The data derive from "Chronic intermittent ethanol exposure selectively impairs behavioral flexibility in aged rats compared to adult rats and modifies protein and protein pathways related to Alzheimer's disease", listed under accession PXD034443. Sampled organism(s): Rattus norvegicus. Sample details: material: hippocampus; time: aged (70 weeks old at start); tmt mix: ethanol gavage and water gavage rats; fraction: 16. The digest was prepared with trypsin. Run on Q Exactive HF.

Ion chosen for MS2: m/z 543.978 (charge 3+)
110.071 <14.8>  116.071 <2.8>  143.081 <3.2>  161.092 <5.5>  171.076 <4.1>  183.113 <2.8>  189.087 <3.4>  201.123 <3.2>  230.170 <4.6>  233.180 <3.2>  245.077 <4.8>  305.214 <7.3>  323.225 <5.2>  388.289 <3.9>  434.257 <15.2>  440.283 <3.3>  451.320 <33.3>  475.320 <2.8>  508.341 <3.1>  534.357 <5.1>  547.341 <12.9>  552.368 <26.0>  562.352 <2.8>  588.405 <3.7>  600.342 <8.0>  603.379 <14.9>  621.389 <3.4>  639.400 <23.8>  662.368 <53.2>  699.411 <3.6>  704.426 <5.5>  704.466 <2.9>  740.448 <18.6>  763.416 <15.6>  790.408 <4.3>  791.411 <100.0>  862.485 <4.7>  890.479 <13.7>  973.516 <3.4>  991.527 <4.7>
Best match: (+304.21)-ELDEVTSTK(+304.21)
Est. probability: 99%
PTMs: a TMTpro tag on the N-terminus and a TMTpro tag on K9 | Monoisotopic mass: 1628.9118 Da | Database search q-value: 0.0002 | Source protein: GRIP and coiled-coil domain-containing protein 2 (Gcc2, D3ZZL9) | Position in protein: 836-844 | Taxon: Rattus norvegicus | Observed mass: 1628.912 Da | Residues the ladder does not order: none
Assigned peaks: {"161.092": "internal TS-CO", "171.076": "internal TS-H2O", "183.113": "internal VT-H2O", "189.087": "internal TS", "201.123": "internal VT", "245.077": "internal DE", "305.214": "whole tag", "434.257": "b(1)", "451.320": "y(1)", "534.357": "y(2)-H2O", "547.341": "b(2)", "552.368": "y(2)", "621.389": "y(3)-H2O", "639.400": "y(3)", "662.368": "b(3)", "740.448": "y(4)", "763.416": "a(4)", "791.411": "b(4)", "862.485": "a(5)", "890.479": "b(5)", "973.516": "b(6)-H2O", "991.527": "b(6)"}